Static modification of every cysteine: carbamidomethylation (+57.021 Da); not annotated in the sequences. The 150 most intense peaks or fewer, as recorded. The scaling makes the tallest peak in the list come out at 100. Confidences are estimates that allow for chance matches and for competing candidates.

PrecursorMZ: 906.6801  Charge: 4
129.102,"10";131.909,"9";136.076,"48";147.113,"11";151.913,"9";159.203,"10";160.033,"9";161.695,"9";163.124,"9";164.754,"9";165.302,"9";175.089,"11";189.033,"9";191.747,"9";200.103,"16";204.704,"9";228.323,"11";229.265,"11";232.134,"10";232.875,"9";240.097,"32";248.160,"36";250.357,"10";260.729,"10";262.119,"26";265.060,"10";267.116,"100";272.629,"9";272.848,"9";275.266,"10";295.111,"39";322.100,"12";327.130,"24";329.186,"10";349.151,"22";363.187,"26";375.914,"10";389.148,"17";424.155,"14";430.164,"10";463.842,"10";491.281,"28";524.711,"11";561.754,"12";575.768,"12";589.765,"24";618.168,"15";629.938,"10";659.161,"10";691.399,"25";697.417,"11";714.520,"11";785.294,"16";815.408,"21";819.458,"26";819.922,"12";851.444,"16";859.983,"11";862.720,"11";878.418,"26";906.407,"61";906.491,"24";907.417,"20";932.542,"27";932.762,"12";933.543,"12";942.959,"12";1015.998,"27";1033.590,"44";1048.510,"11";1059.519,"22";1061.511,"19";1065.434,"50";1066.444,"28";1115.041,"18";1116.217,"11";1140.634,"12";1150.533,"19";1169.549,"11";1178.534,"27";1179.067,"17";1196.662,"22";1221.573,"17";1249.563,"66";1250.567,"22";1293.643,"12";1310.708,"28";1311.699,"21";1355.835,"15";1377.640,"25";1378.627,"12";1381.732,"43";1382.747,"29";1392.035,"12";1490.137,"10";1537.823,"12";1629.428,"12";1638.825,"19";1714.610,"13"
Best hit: MYEQQRDNLAQQSFNMEQANYTIQSLKDTK isolated at M+1
Est. probability: 90%
Other candidates: none
Modifications: none; Formula: C153H240N44O54S2; Source protein: Charged multivesicular body protein 5 (CHMP5, Q9NZZ3); Position in protein: 74-103; Species: Homo sapiens
Peaks accounted for: [(129.102, "y1-H2O"), (136.076, "immonium Y"), (147.113, "y1"), (200.103, "int. AQ"), (248.160, "y2"), (262.119, "int. FN"), (267.116, "a2"), (295.111, "b2"), (349.151, "int. SFN"), (363.187, "y3"), (389.148, "int. MEQ"), (424.155, "b3"), (491.281, "y4"), (524.711, "b8-NH3^2"), (589.765, "b9^2"), (691.399, "y6"), (819.458, "y7"), (819.922, "y14^2"), (932.542, "y8"), (933.543, "y8 isotope"), (1015.998, "y17^2"), (1033.590, "y9"), (1059.519, "y18^2"), (1065.434, "b8"), (1066.444, "b8 isotope"), (1115.041, "y19-NH3^2"), (1150.533, "a9"), (1178.534, "b9"), (1179.067, "y20-NH3^2"), (1196.662, "y10"), (1221.573, "a10"), (1249.563, "b10"), (1250.567, "b10 isotope"), (1310.708, "y11"), (1377.640, "b11"), (1381.732, "y12"), (1382.747, "y12 isotope"), (1638.825, "y14")]

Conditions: Organism(s): Homo sapiens. Experimental condition: clinical group: histologically normal; time: fetal; material: ovary; extract: basic reversed-phase peptide fractionation; method: basic reversed-phase fractionation, LTQ Orbitrap Elite; fraction: 21. Protease used: trypsin. The fragments were produced by HCD.